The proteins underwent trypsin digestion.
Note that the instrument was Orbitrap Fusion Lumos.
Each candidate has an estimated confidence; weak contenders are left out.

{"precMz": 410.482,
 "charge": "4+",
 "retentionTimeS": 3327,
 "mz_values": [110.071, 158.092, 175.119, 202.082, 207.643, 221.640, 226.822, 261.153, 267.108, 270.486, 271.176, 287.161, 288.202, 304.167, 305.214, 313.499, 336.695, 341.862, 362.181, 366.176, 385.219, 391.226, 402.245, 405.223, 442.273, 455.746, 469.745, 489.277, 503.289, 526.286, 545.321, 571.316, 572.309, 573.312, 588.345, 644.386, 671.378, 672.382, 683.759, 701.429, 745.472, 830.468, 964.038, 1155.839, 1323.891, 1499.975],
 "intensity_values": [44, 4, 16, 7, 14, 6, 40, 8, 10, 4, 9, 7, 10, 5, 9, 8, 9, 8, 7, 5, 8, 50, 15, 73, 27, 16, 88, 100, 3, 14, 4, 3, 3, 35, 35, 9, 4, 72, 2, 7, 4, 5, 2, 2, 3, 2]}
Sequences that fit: {"(tmtpro)-HMVHELVSNLR": "99%"}
Monoisotopic mass: 1637.8996 Da | Explained intensity: 78% | Observed mass: 1637.899 Da | Stretches of unproven order: none
Assigned peaks:
imm(H)	110.071
y1-NH3	158.092
y1	175.119
SN internal	202.082
b1++	221.640
HE internal	267.108
b4+++	270.486
y2-NH3	271.176
b2++	287.161
y2	288.202
whole tag	305.214
b5+++	313.499
b3++	336.695
VHE internal	366.176
y3-NH3	385.219
y3	402.245
b4++	405.223
b1	442.273
b5++	469.745
y4	489.277
b6++	526.286
a2	545.321
y5-NH3	571.316
b2	573.312
y5	588.345
a3	644.386
b3	672.382
y6	701.429
y7	830.468